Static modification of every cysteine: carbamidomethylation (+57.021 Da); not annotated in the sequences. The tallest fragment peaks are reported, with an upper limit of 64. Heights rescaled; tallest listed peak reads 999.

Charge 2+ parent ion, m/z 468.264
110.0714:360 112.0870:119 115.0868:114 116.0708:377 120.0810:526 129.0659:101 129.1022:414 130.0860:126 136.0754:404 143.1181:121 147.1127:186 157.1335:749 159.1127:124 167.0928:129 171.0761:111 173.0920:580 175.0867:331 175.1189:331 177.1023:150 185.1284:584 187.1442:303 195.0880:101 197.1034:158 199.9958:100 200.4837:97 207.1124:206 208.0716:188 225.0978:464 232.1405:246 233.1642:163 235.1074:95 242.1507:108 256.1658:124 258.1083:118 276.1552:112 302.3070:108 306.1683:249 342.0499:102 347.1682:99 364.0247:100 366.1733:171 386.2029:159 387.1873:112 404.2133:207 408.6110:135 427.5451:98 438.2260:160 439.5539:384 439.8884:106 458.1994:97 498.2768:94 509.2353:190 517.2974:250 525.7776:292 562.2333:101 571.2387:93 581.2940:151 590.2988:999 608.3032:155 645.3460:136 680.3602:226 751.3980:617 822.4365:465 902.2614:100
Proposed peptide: LAAYLQEK
ID confidence: 0.99
Mods: none; Molecular formula: C43H70N10O13; Protein: Stress-responsive protein Ish1 (A0A0F7SJV2); Position in protein: 39-46; Taxon: Phaffia rhodozyma; Measured neutral mass: 934.513 Da; Residues whose order the peaks leave open: none
Marked peaks: 147.1127: y1; 276.1552: y2; 404.2133: y3; 517.2974: y4; 680.3602: y5; 751.3980: y6; 822.4365: y7; 185.1284: b2; 256.1658: b3; 129.1022: y1-H2O; 130.0860: y1-NH3; 386.2029: y3-H2O; 387.1873: y3-NH3; 157.1335: a2; 136.0754: imm Y

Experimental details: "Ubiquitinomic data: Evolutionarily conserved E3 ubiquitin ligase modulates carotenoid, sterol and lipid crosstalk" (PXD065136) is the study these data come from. Species: Phaffia rhodozyma. Experimental condition: strain: CBS 6938; genotype: wild type; material: cells; time: 12 h culture; extract: K-ε-GG ubiquitin remnant peptide enrichment. The protein sample was treated with trypsin for digestion. Fragmentation: HCD; instrument: Q Exactive HF-X.